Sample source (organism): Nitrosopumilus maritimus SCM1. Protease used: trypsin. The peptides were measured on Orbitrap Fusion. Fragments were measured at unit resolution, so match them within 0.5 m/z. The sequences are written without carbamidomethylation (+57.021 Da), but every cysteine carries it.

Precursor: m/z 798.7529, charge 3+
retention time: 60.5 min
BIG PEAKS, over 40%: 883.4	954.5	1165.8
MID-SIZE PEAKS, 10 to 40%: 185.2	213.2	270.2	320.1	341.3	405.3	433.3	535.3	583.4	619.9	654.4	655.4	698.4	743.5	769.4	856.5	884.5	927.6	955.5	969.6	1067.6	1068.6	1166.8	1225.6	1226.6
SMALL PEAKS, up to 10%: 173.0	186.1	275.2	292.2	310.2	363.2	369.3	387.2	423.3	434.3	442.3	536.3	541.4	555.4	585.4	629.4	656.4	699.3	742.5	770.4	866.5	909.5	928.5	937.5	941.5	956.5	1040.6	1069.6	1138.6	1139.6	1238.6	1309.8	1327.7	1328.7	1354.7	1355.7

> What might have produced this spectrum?
1. VLGVTALGDTLESAIANAYTASEK (confident)

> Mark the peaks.
ion	m/z
a2	185.2
b2	213.2
b3	270.2
a4	341.3
y3	363.2
b4	369.3
y5	535.3
y5 M+1	536.3
b6	541.4
b12²⁺	585.4
b13-H2O²⁺	619.9
b7	654.4
y6	698.4
y6 M+1	699.3
y7	769.4
y7 M+1	770.4
y8-NH3	866.5
y8	883.4
y8 M+1	884.5
b10-H2O	909.5
b10	927.6
b10 M+1	928.5
y9-NH3	937.5
y9	954.5
y9 M+1	955.5
b11	1040.6
y10	1067.6
y10 M+1	1068.6
y11	1138.6
y11 M+1	1139.6
y12	1225.6
b13-H2O	1238.6
b14-H2O	1309.8
b14	1327.7
b14 M+1	1328.7
y13	1354.7
y13 M+1	1355.7

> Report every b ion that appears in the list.
b2, b3, b4, b6, b7, b10, b11, b12 and b14.

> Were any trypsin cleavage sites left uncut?
No, none.